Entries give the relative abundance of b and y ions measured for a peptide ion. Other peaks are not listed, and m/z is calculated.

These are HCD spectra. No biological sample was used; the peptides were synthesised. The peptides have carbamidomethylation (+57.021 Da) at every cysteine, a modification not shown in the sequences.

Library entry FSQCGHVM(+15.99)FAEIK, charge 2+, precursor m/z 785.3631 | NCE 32
147.11	100 "y1"
235.11	19 "b2"
260.20	95 "y2"
363.17	7 "b3"
389.24	20 "y3"
460.28	17 "y4"
482.19	9 "b8++"
555.73	10 "b9++"
591.25	10 "b10++"
604.28	17 "y10++"
607.34	25 "y5"
668.31	7 "y11++"
711.83	33 "y12++"
717.28	39 "b6"
754.38	20 "y6"
816.35	41 "b7"
853.45	18 "y7"
963.38	22 "b8"
990.51	18 "y8"
1047.53	26 "y9"
1110.45	15 "b9"
1181.49	19 "b10"
1207.56	20 "y10"
1310.53	37 "b11"

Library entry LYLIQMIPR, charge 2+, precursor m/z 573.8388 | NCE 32
175.12	6 "y1"
272.17	34 "y2"
277.15	100 "b2"
322.68	2 "y5++"
379.22	2 "y6++"
385.26	13 "y3"
390.24	35 "b3"
435.77	1 "y7++"
503.32	1 "b4"
516.30	35 "y4"
517.30	8 "y8++"
644.35	97 "y5"
757.44	80 "y6"
762.42	2 "b6"
870.52	98 "y7"
875.51	1 "b7"
1033.59	16 "y8"

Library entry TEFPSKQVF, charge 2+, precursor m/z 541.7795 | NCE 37
166.09	31 "y1"
231.10	100 "b2"
265.15	3 "y2"
353.20	17 "y6++"
378.17	4 "b3"
393.21	2 "y3"
426.73	1 "y7++"
521.31	9 "y4"
608.34	8 "y5"
690.35	2 "b6"
705.39	27 "y6"
818.40	11 "b7"
852.46	9 "y7"
917.47	1 "b8"

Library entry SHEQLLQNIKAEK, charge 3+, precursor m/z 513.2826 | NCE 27
147.11	21 "y1"
225.10	82 "b2"
241.60	1 "b4++"
276.16	4 "y2"
294.69	3 "y5++"
298.15	5 "b5++"
347.19	16 "y3"
351.71	8 "y6++"
354.14	20 "b3"
354.69	11 "b6++"
415.74	9 "y7++"
418.72	5 "b7++"
472.28	15 "y8++"
475.29	31 "y4"
475.74	8 "b8++"
482.20	36 "b4"
528.82	10 "y9++"
532.28	3 "b9++"
588.37	16 "y5"
592.85	17 "y10++"
595.28	100 "b5"
631.85	8 "b11++"
657.37	76 "y11++"
696.37	22 "b12++"
702.41	52 "y6"
708.37	38 "b6"
725.90	1 "y12++"
830.47	43 "y7"
836.43	10 "b7"
943.56	11 "y8"
950.47	14 "b8"
1056.64	6 "y9"
1063.55	6 "b9"

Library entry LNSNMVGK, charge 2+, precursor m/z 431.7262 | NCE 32
147.11	17 "y1"
204.13	88 "y2"
228.13	33 "b2"
303.20	52 "y3"
315.17	3 "b3"
429.21	1 "b4"
434.24	27 "y4"
548.29	17 "y5"
560.25	2 "b5"
635.32	100 "y6"
749.36	95 "y7"

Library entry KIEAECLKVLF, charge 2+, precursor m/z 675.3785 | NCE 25
166.09	23 "y1"
242.19	13 "b2"
279.17	39 "y2"
371.23	10 "b3"
506.33	8 "y4"
536.30	60 "b9++"
571.31	8 "b5"
592.84	100 "b10++"
731.34	6 "b6"
779.45	6 "y6"
844.42	19 "b7"
972.52	35 "b8"
979.53	11 "y8"
1071.59	31 "b9"
1108.57	18 "y9"
1221.65	11 "y10"

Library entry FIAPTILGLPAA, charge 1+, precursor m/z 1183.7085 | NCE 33
258.14	100 "y3"
261.16	37 "b2"
332.20	30 "b3"
371.23	16 "y4"
429.25	7 "b4"
530.30	33 "b5"
643.38	61 "b6"
756.47	19 "b7"
813.49	94 "b8"
852.52	9 "y9"
926.57	31 "b9"

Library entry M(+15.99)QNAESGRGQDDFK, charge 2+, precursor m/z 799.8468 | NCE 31
147.11	22 "y1"
276.10	20 "b2"
294.18	100 "y2"
390.14	13 "b3"
409.21	22 "y3"
461.18	11 "b4"
524.24	7 "y4"
590.22	9 "b5"
653.26	18 "b12++"
662.30	15 "y12++"
677.26	2 "b6"
709.32	10 "y6"
726.33	7 "y13++"
922.44	9 "y8"
947.40	3 "b9"
1009.47	29 "y9"
1138.51	18 "y10"
1190.49	14 "b11"
1209.55	19 "y11"
1305.51	53 "b12"
1323.59	25 "y12"
1452.58	7 "b13"

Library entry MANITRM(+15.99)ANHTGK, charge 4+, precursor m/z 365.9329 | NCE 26
147.11	14 "y1"
203.08	12 "b2"
204.13	16 "y2"
221.62	11 "y4++"
305.18	28 "y3"
344.18	3 "b6++"
344.51	5 "y9+++"
382.20	12 "y10+++"
420.22	19 "y11+++"
442.24	11 "y4"
443.89	47 "y12+++"
465.73	12 "y8++"
516.26	100 "y9++"
556.28	4 "y5"
572.80	75 "y10++"
629.82	54 "y11++"

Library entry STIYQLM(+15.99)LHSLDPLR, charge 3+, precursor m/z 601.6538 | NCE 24
175.12	3 "y1"
189.09	32 "b2"
302.17	12 "b3"
385.26	39 "y3"
419.23	2 "y7++"
465.23	4 "b4"
475.77	2 "y8++"
500.28	4 "y4"
549.29	8 "y9++"
593.29	2 "b5"
605.83	27 "y10++"
613.37	2 "y5"
652.34	1 "b11++"
669.86	33 "y11++"
700.40	7 "y6"
706.38	1 "b6"
751.40	100 "y12++"
807.94	34 "y13++"
837.46	6 "y7"
858.46	1 "y14++"
950.54	2 "y8"
1097.58	2 "y9"
1210.66	1 "y10"
1338.72	1 "y11"

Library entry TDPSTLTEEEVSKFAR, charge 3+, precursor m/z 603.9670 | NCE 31
175.12	17 "y1"
217.08	47 "b2"
246.16	3 "y2"
261.16	5 "y4++"
354.21	4 "y6++"
393.22	11 "y3"
418.73	4 "y7++"
483.26	5 "y8++"
521.32	6 "y4"
547.78	12 "y9++"
598.30	68 "y10++"
608.35	24 "y5"
654.84	37 "y11++"
705.37	64 "y12++"
707.42	19 "y6"
748.88	100 "y13++"
797.41	93 "y14++"
836.46	12 "y7"
965.51	19 "y8"
1094.55	17 "y9"
1195.60	22 "y10"

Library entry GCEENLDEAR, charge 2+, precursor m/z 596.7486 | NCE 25
175.12	9 "y1"
218.06	65 "b2"
246.16	17 "y2"
347.10	21 "b3"
375.20	17 "y3"
476.14	9 "b4"
488.22	2 "y8++"
490.23	63 "y4"
568.24	16 "y9++"
590.19	4 "b5"
603.31	26 "y5"
703.27	9 "b6"
717.35	51 "y6"
818.30	2 "b7"
846.40	60 "y7"
947.34	2 "b8"
975.44	100 "y8"

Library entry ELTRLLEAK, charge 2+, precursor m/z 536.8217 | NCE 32
147.11	46 "y1"
218.15	89 "y2"
243.13	6 "b2"
307.19	1 "b5++"
347.19	9 "y3"
363.73	1 "b6++"
365.23	1 "y6++"
415.76	3 "y7++"
428.25	2 "b7++"
460.28	4 "y4"
472.30	11 "y8++"
500.28	8 "b4"
573.36	4 "y5"
613.37	10 "b5"
726.45	24 "b6"
729.46	2 "y6"
830.51	14 "y7"
855.49	100 "b7"
926.53	38 "b8"